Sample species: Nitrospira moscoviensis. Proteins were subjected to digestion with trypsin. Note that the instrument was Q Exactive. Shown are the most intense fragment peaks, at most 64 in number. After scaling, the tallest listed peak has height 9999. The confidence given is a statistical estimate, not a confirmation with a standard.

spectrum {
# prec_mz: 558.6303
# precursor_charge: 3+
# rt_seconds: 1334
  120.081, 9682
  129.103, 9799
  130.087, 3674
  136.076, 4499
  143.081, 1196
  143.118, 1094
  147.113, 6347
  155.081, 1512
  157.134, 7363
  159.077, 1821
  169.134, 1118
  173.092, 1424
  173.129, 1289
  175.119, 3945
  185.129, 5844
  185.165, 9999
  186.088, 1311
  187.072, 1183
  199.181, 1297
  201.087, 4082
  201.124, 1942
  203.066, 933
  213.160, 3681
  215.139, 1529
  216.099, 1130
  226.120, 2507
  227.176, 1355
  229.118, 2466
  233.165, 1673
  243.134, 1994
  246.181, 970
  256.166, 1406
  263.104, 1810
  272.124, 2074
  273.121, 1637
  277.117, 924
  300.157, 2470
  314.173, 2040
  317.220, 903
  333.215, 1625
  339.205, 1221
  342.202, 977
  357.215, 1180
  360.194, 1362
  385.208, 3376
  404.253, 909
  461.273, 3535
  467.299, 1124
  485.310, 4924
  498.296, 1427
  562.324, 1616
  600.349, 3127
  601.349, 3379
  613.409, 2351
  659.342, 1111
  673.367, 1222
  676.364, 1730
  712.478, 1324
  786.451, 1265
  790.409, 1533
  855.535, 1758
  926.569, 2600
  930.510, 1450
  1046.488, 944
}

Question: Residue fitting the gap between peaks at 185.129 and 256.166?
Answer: For a gap of 71.037, the match is alanine (A), with residue mass 71.037.

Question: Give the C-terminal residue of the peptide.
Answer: K = lysine.

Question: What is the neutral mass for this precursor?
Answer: With 1.00728 as the proton mass, (m/z − 1.00728) × 3 = 1672.869 Da.

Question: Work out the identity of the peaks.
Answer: 147.113 y1 | 246.181 y2 | 333.215 y3 | 404.253 y4 | 461.273 y5 | 562.324 y6 | 676.364 y7 | 790.409 y8 | 185.129 b2 | 256.166 b3 | 385.208 b4 | 498.296 b5 | 129.103 y1-H2O | 130.087 y1-NH3 | 659.342 y7-NH3 | 1046.488 y11-NH3 | 157.134 a2 | 357.215 a4 | 216.099 int(GAS) | 272.124 int(AAE) | 273.121 int(ASN) | 300.157 int(LDA) | 314.173 int(AEL) | 342.202 int(LLD)

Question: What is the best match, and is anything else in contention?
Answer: LAAELLDASNNTGASVK [0.99]

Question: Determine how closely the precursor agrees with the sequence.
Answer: +3.5 ppm, based on a calculated m/z of 558.6283.

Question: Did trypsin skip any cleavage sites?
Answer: No, none.

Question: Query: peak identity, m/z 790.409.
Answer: m/z 790.409 is identified as y8, representing the last 8 residues (NNTGASVK), charge 1+.